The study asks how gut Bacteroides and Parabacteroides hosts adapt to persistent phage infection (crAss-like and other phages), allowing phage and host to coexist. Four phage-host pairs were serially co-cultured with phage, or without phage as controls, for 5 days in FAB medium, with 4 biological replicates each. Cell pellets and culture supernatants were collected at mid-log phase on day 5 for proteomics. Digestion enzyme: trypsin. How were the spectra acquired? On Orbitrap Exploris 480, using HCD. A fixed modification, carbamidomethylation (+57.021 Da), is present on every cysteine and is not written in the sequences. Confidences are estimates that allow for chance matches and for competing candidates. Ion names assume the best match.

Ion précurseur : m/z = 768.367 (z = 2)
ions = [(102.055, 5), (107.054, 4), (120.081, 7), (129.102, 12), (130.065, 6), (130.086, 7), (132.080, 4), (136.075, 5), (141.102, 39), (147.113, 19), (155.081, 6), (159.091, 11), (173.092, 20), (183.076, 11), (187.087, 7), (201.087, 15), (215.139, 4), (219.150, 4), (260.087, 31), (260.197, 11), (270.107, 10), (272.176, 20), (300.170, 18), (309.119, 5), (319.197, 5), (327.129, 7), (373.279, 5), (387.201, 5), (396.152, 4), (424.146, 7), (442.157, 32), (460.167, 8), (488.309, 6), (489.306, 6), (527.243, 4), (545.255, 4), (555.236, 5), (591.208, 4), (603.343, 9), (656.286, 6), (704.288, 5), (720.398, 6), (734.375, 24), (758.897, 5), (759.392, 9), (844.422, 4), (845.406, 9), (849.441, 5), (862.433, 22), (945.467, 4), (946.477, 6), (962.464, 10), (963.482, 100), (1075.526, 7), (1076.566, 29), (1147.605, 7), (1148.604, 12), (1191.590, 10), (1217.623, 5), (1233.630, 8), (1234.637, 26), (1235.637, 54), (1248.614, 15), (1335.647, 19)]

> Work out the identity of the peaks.
147.113 (y1) | 260.197 (y2) | 373.279 (y3) | 488.309 (y4) | 734.375 (y6) | 862.433 (y7) | 963.482 (y8) | 1076.566 (y9) | 1191.590 (y10) | 1248.614 (y11) | 1335.647 (y12) | 201.087 (b2) | 460.167 (b5) | 129.102 (y1-H2O) | 130.086 (y1-NH3) | 844.422 (y7-H2O) | 845.406 (y7-NH3) | 945.467 (y8-H2O) | 183.076 (b2-H2O) | 270.107 (b3-H2O) | 327.129 (b4-H2O) | 442.157 (b5-H2O) | 555.236 (b6-H2O) | 656.286 (b7-H2O) | 102.055 (a1) | 173.092 (a2) | 215.139 (internal IT) | 260.087 (internal SGD)

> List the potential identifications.
EASGDITQMDDIIK
Probability: 0.99
Likely also present: IWSALNETEGLTAK (2+, m/z 766.90): 300.170 (b2) | 319.197 (y3) | 387.201 (b3) | 489.306 (y5) | 1233.630 (y12)